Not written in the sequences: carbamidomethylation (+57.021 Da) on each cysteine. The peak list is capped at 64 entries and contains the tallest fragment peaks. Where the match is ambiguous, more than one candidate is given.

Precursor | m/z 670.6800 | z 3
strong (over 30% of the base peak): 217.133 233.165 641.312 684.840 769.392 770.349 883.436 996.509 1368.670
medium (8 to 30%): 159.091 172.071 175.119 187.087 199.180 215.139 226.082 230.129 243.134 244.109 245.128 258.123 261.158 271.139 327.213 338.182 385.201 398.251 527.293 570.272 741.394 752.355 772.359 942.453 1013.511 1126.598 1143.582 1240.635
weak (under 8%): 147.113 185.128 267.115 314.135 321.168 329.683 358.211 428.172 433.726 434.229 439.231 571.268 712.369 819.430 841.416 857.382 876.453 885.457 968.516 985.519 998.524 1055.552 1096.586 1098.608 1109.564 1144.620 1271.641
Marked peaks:
y1	175.119
int IE-CO	215.139
int PF-CO	217.133
int FL-CO	233.165
int IE	243.134
int PF	245.128
int FL	261.158
b6^2+	321.168
b3	327.213
y2	338.182
int PFL	358.211
b7^2+	385.201
b4	398.251
b8^2+	433.726
b8^2+ 13C	434.229
y3	439.231
b5	527.293
y4	570.272
y5	641.312
a7	741.394
b7	769.392
y6	770.349
y7	883.436
a9	985.519
y8	996.509
b9	1013.511
a10	1098.608
b10-NH3	1109.564
b10	1126.598
y9	1143.582
y10	1240.635
Ranked matches: {"RAVAENQPFLIEAMTYR picked at isotope +1": "90%"}
Modifications: none | Chemical formula: C89H141N25O26S | Source protein: 2-oxoisovalerate dehydrogenase subunit alpha, mitochondrial (BCKDHA, P12694) | Residues: 316-332 | Precursor neutral mass: 2009.018 Da (M+1 peak) | Order not shown by the fragments: R1-V3

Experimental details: Material from Homo sapiens was analysed. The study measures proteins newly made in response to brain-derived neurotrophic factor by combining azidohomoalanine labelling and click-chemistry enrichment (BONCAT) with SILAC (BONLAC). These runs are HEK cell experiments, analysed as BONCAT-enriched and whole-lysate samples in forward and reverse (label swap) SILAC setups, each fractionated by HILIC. Recorded for this sample: material: cultured cells; fraction: HILIC fraction 10. Protease used: trypsin. Peptides were fragmented with HCD.